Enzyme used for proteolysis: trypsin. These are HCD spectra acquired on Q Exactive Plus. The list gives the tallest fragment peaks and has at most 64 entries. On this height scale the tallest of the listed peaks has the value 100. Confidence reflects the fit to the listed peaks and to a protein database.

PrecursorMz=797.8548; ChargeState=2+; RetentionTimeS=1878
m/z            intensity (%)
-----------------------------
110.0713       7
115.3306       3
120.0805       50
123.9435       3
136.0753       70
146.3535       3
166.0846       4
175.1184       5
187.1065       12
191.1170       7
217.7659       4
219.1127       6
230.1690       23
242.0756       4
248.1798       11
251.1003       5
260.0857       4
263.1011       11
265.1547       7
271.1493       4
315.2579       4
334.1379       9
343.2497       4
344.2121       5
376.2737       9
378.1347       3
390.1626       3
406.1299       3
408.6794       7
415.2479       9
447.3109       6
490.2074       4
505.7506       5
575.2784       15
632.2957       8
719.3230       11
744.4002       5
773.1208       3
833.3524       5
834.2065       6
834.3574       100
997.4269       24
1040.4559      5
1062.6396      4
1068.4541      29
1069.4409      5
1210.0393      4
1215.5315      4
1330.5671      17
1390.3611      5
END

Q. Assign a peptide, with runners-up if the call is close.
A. [+229.1629]-NAC[+57.0215]GSDYAFDVF
Estimated probability: 0.99
Alternatives: -

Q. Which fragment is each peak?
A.
120.0805  imm F
136.0753  imm Y
166.0846  y1
191.1170  int. AF-CO
219.1127  int. AF
230.1690  intact tag
242.0756  int. GSD-H2O
260.0857  int. GSD
263.1011  int. FD
265.1547  y2
334.1379  int. AFD
344.2121  b1
415.2479  b2
575.2784  b3
632.2957  b4
719.3230  b5
834.3574  b6
997.4269  b7
1040.4559  a8
1068.4541  b8
1215.5315  b9
1330.5671  b10